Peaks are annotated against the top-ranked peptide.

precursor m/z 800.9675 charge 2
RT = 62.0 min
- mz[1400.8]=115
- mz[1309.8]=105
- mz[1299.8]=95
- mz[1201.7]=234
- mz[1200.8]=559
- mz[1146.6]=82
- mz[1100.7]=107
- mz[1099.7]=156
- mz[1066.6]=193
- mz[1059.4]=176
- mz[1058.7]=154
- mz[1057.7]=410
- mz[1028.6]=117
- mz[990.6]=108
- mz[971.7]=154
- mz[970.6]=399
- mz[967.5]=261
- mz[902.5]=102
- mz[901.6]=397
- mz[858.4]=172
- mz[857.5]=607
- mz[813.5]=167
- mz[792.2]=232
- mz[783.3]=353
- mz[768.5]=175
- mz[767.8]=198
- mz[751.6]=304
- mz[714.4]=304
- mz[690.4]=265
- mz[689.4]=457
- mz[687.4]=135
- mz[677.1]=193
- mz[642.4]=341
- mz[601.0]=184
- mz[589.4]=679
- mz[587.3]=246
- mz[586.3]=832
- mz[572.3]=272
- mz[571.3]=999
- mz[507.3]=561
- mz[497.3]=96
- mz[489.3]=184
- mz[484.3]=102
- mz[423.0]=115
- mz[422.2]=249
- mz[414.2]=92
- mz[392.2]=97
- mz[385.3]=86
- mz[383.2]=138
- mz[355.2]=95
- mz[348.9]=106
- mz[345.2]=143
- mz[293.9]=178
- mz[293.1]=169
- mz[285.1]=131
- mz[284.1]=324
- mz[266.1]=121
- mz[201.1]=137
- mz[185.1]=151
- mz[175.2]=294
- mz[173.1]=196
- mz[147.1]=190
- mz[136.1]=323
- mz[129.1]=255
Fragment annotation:
* 173.1 = a2
* 175.2 = y1
* 201.1 = b2
* 284.1 = b3-H2O
* 345.2 = y3
* 383.2 = b4-H2O
* 484.3 = b5-H2O
* 601.0 = y11 2+
* 751.6 = y14 2+
* 792.2 = precursor-H2O 2+
* 857.5 = y8
* 858.4 = y8 iso1
* 970.6 = y9
* 971.7 = y9 iso1
* 1099.7 = y10
* 1100.7 = y10 iso1
* 1200.8 = y11
* 1201.7 = y11 iso1
* 1299.8 = y12
* 1400.8 = y13
First choice: VTTVTEIGKDVIGLR (very high)
Mods: none; Theoretical neutral mass: 1599.9196 Da; Intensity explained: 30%; Neutral mass: 1599.920 Da; Order taken from the database: G8-I12, G13-L14

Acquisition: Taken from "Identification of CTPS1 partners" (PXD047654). The sample derives from Homo sapiens. Conditions of this sample: strain: HEK293T; material: cells; extract: GFP-Trap immunoprecipitate, on-bead tryptic digest. For digestion, trypsin was used. The mass spectrometer used was Orbitrap Fusion, with HCD as the fragmentation method. The fragment scans are low resolution (about ±0.5 m/z).